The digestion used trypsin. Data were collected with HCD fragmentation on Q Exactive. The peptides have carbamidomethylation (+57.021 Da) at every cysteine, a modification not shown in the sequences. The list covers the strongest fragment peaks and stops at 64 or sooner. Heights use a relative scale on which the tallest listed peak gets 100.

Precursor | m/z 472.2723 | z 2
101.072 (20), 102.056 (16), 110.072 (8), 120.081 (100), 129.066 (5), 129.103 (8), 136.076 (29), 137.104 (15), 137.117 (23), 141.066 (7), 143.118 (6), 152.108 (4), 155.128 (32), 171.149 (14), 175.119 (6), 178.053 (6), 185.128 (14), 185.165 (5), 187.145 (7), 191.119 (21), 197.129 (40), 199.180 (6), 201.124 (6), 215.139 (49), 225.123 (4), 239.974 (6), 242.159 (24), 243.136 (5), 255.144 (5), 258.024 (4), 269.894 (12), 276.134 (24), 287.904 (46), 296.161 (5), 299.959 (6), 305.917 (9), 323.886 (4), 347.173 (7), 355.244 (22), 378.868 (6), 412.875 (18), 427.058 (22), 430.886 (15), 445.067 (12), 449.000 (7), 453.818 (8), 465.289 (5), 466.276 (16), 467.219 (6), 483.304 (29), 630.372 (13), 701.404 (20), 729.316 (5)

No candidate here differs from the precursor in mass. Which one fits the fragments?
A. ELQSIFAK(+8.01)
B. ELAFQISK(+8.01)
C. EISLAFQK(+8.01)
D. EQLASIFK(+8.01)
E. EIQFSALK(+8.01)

B, that is, ELAFQISK(+8.01). How many b and y ions does each candidate match? 3 for A, 7 for B, 3 for C, 1 for D and 3 for E.

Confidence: 0.99
Assigned peaks: 101.07 (imm Q); 102.06 (a(1)); 120.08 (imm F); 137.12 (y(1)-H2O); 155.13 (y(1)); 185.13 (LA internal); 201.12 (IS internal); 215.14 (a(2)); 225.12 (b(2)-H2O); 242.16 (y(2)); 243.14 (b(2)); 276.13 (FQ internal); 296.16 (b(3)-H2O); 347.17 (AFQ internal); 355.24 (y(3)); 465.29 (y(4)-H2O); 466.28 (y(4)-NH3); 483.30 (y(4)); 630.37 (y(5)); 701.40 (y(6))